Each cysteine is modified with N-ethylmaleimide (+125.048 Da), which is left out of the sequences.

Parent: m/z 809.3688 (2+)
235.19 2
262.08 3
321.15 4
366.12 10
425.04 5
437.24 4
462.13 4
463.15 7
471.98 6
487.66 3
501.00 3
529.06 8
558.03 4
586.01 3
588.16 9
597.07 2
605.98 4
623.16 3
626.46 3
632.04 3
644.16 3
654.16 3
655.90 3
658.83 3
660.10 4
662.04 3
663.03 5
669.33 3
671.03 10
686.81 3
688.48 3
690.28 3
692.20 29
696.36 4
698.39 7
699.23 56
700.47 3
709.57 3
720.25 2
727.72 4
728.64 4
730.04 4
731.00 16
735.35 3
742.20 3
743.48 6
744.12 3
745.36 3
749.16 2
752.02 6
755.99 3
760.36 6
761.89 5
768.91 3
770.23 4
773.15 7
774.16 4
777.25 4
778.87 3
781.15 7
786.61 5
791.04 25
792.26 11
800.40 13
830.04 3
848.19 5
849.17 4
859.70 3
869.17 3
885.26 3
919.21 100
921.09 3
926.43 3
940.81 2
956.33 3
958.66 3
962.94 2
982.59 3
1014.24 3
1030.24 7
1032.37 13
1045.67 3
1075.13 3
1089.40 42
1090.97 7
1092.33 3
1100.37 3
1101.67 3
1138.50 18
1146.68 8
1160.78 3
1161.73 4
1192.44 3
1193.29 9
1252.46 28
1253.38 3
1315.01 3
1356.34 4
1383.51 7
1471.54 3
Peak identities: 919.21 y7, 699.23 b6, 1089.40 y9, 692.20 y11 2+, 1252.46 y10, 1032.37 y8, 800.40 precursor-H2O 2+, 366.12 b3, 1193.29 b10, 588.16 y4, 529.06 b4, 1383.51 y11, 425.04 y3, 558.03 a5, 501.00 a4, 1471.54 b12, 262.08 y2, 1253.38 y10 13C
Rank 1: AYMYGLPYAYYDK
Match confidence: 0.99
Mods: none; Share of listed intensity explained: 49%; Cleavages seen: 9 of 12; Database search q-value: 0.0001; Precursor neutral mass: 1616.723 Da; Residues whose order the peaks leave open: A1-Y2, P7-A9

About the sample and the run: The peptides result from digestion with trypsin. Acquired on Orbitrap Fusion Lumos with CID. Fragment masses are of low resolution, good to about 0.5 m/z.